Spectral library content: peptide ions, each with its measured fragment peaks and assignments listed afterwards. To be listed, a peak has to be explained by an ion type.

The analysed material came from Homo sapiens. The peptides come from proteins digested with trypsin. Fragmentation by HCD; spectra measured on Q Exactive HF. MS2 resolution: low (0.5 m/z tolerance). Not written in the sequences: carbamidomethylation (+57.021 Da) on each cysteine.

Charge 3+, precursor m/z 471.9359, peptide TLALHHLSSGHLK
(129.1, 42) [y1-H2O]
(147.2, 28) [y1]
(187.2, 71) [a2]
(260.2, 16) [y2]
(428.3, 16) [b8-H2O++]
(440.0, 100) [y8++]
(454.2, 51) [y4]
(600.5, 16) [y11++]
Est. probability: 95%

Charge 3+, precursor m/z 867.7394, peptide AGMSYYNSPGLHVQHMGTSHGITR
(136.0, 64) [imm. Y]
(175.1, 21) [y1]
(276.2, 25) [y2]
(329.2, 30) [b4-H2O]
(347.2, 30) [b4]
(446.2, 32) [y4]
(492.2, 26) [b5-H2O]
(583.3, 23) [y5]
(670.4, 24) [y6]
(731.1, 50) [y13++]
(769.4, 26) [b7-H2O]
(816.1, 30) [y15++]
(828.4, 70) [y8]
(829.4, 22) [y8 iso1]
(864.5, 83) [y16++]
(908.0, 41) [y17++]
(959.5, 62) [y9]
(965.0, 36) [y18++]
(1046.8, 50) [y19++]
(1096.5, 100) [y10]
(1097.4, 44) [y10 iso1]
(1171.8, 22) [y21++]
(1207.5, 22) [y11-NH3]
(1224.6, 96) [y11]
(1225.6, 27) [y11 iso1]
(1323.7, 56) [y12]
(1324.6, 29) [y12 iso1]
Est. probability: 99%

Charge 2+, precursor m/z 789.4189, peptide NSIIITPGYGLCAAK
(129.1, 22) [y1-H2O]
(136.2, 14) [imm. Y]
(147.1, 11) [y1]
(174.0, 11) [a2]
(184.1, 11) [b2-H2O]
(202.2, 35) [b2]
(287.2, 14) [a3]
(297.1, 42) [b3-H2O]
(315.1, 85) [b3]
(428.3, 23) [b4]
(449.2, 33) [y4]
(619.3, 16) [y6]
(821.4, 9) [y8-H2O]
(839.4, 17) [y8]
(936.5, 100) [y9]
(937.5, 13) [y9 iso1]
(1037.5, 35) [y10]
(1150.6, 21) [y11]
Est. probability: 99%

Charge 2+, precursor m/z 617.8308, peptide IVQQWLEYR
(158.1, 8) [y1-NH3]
(159.1, 22) [imm. W]
(175.1, 33) [y1]
(185.1, 75) [a2]
(213.2, 22) [b2]
(321.2, 10) [y2-NH3]
(338.2, 60) [y2]
(341.3, 14) [b3]
(467.2, 35) [y3]
(580.4, 45) [y4]
(766.4, 76) [y5]
(767.3, 12) [y5 iso1]
(877.3, 18) [y6-NH3]
(894.5, 64) [y6]
(895.5, 12) [y6 iso1]
(1004.5, 13) [y7-H2O]
(1022.5, 100) [y7]
(1023.5, 48) [y7 iso1]
(1121.6, 22) [y8]
Est. probability: 99%